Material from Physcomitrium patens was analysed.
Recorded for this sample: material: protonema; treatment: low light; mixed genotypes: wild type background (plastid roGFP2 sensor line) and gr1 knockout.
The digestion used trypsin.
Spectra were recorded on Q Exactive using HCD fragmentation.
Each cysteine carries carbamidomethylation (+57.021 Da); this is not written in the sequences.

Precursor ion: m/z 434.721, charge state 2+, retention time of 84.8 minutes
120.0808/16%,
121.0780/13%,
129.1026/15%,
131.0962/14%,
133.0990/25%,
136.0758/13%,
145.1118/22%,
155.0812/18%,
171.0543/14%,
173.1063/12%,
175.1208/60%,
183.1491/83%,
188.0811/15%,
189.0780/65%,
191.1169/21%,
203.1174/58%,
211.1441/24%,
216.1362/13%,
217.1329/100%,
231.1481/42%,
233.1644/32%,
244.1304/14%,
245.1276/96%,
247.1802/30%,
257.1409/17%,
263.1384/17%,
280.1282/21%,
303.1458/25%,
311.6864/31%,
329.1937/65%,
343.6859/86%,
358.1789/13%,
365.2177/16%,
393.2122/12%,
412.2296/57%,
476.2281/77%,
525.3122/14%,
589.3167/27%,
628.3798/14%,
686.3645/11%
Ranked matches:
* [Gln->pyro-Glu]-QAPIM[Oxidation]GPR (firm, 99%)
Modified residues: cyclisation to pyroglutamate on the N-terminus and oxidation on M5; Chemical formula: C37H61N11O11S; Share of listed intensity explained: 39%; Bond coverage: 5 of 7; Observed mass: 867.427 Da
Annotation:
120.0808/16% ?,
121.0780/13% ?,
129.1026/15% ?,
131.0962/14% ?,
133.0990/25% ?,
136.0758/13% ?,
145.1118/22% ?,
155.0812/18% a2,
171.0543/14% ?,
173.1063/12% ?,
175.1208/60% y1,
183.1491/83% ?,
188.0811/15% ?,
189.0780/65% ?,
191.1169/21% ?,
203.1174/58% ?,
211.1441/24% ?,
216.1362/13% ?,
217.1329/100% ?,
231.1481/42% ?,
233.1644/32% ?,
244.1304/14% ?,
245.1276/96% ?,
247.1802/30% ?,
257.1409/17% ?,
263.1384/17% ?,
280.1282/21% b3,
303.1458/25% ?,
311.6864/31% y6-CH4SO^2+,
329.1937/65% y3,
343.6859/86% y6^2+,
358.1789/13% internal PIM[Oxidation],
365.2177/16% a4,
393.2122/12% b4,
412.2296/57% y4-CH4SO,
476.2281/77% y4,
525.3122/14% y5-CH4SO,
589.3167/27% y5,
628.3798/14% ?,
686.3645/11% y6